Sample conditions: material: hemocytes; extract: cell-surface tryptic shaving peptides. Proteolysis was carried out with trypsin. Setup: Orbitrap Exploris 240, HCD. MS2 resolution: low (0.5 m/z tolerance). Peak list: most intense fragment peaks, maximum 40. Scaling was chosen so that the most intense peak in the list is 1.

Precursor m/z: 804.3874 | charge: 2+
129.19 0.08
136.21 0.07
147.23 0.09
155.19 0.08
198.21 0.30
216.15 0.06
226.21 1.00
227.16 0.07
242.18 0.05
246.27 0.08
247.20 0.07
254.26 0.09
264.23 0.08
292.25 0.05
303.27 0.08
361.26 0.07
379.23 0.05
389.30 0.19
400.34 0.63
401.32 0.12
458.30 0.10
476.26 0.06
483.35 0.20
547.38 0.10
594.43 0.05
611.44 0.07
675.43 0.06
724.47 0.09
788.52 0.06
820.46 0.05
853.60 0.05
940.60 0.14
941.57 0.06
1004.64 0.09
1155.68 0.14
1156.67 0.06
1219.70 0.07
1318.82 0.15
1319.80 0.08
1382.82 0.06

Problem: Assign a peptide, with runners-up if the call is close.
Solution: PQYSQSELQM[+15.9949]PGVK (secure, 99%)

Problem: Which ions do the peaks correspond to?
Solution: 129.19 y1-H2O | 136.21 imm Y | 147.23 y1 | 198.21 a2 | 226.21 b2 | 246.27 y2 | 303.27 y3 | 361.26 a3 | 389.30 b3 | 400.34 y4 | 401.32 y4 M+1 | 458.30 b4-H2O | 476.26 b4 | 547.38 y5 | 675.43 y6 | 788.52 y7 | 820.46 b7 | 1004.64 y9 | 1219.70 y11 | 1382.82 y12

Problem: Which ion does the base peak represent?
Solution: m/z 226.21 = b2; the first 2 residues (PQ), charge 1+.

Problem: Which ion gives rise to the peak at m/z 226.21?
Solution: Ion: b2. m/z: 226.21. Corresponds to the first 2 residues (PQ), charge 1+.

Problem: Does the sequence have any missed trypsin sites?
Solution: There are none.

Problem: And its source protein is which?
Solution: Hexamerin 70c (Hex70c, A0A8U1C2Y4), residues 439 to 452.